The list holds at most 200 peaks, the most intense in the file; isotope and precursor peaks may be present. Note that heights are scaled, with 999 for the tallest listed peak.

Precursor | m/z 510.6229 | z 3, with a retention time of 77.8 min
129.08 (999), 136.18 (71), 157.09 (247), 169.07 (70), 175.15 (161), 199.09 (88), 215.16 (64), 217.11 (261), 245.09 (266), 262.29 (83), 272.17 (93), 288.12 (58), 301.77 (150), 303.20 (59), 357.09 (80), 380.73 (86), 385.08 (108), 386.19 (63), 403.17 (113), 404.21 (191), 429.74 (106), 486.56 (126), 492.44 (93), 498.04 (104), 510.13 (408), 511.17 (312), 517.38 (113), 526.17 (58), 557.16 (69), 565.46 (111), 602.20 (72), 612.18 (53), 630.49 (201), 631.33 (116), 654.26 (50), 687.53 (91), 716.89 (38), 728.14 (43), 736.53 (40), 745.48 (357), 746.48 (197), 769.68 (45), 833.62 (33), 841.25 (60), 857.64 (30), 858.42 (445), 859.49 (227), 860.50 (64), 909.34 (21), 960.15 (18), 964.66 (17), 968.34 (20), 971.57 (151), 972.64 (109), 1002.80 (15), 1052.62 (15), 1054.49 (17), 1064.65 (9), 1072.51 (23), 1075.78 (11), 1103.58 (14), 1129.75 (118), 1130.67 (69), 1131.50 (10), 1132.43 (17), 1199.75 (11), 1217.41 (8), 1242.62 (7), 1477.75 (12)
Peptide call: GVDEGTIIDILTKR
Probability correct: 99%
PTMs: none | Formula: C66H116N18O23 | Calculated monoisotopic mass: 1528.8461 Da
Labelled peaks: y1 +R 175.15 | y2 +K 303.20 | y3 +T 404.21 | y4 +L 517.38 | y5 +I 630.49 | y6 +D 745.48 | y7 +I 858.42 | y7++ 429.74 | y8 +I 971.57 | y8++ 486.56 | y10 +GT 1129.75 | y10++ 565.46 | y12++ +DE 687.53 | b2 +GV 157.09 | b3 +D 272.17 | y13-H2O++ 728.14 | b7-H2O 654.26 | a2 129.08 | y6 13C 746.48 | y7 13C 859.49 | y8 13C 972.64 | y10 13C 1130.67

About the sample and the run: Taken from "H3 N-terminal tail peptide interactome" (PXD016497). Species sampled: Xenopus laevis. The study asks why the histone variant H3.3, and in particular its serine 31, is required for Xenopus gastrulation. Biotinylated H3.3 N-terminal tail peptides (wild type, S31A, phospho-mimic S31D) were used as baits in pull-downs from interphase or mitotic Xenopus egg extracts to identify proteins attracted or repelled by the S31 change. Conditions of this sample: material: egg extract; extract: biotinylated H3.3 N-terminal tail peptide pull-down, streptavidin beads. Proteins were proteolysed with trypsin. Data were collected with HCD fragmentation on Orbitrap Fusion. Fragment tolerance: 0.5 m/z.